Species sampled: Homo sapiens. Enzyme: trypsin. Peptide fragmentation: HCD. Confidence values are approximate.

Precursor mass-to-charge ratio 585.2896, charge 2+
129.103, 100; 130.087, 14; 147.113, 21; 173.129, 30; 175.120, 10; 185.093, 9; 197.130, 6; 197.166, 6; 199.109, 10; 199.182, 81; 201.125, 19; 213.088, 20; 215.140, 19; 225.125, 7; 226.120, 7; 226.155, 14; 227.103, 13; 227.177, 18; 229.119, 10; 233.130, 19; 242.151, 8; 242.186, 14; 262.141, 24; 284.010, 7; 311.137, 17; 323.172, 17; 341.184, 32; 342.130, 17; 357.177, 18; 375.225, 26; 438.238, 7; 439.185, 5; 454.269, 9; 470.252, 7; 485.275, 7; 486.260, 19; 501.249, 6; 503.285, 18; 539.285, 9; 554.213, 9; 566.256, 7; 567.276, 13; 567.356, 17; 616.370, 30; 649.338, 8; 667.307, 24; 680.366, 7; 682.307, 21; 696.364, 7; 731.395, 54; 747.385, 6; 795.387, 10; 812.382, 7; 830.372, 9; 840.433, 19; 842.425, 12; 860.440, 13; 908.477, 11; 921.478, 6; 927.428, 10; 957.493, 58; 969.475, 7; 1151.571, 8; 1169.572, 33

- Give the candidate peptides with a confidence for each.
  PDPEDLQLDK (prob. 0.99)

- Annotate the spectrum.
  129.103: y1-H2O; 130.087: y1-NH3; 147.113: y1; 185.093: a2; 213.088: b2; 262.141: y2; 342.130: DPE internal; 357.177: DLQ internal; 375.225: y3; 439.185: b4; 485.275: y4-H2O; 486.260: y4-NH3; 503.285: y4; 554.213: b5; 616.370: y5; 696.364: PEDLQL internal; 731.395: y6; 842.425: y7-H2O; 860.440: y7; 957.493: y8; 1169.572: prec

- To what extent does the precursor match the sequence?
  A theoretical m/z of 585.2879 puts the error at +3.0 ppm.

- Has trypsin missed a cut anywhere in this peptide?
  None present.

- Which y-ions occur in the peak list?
  y1, y2, y3, y4, y5, y6, y7 and y8.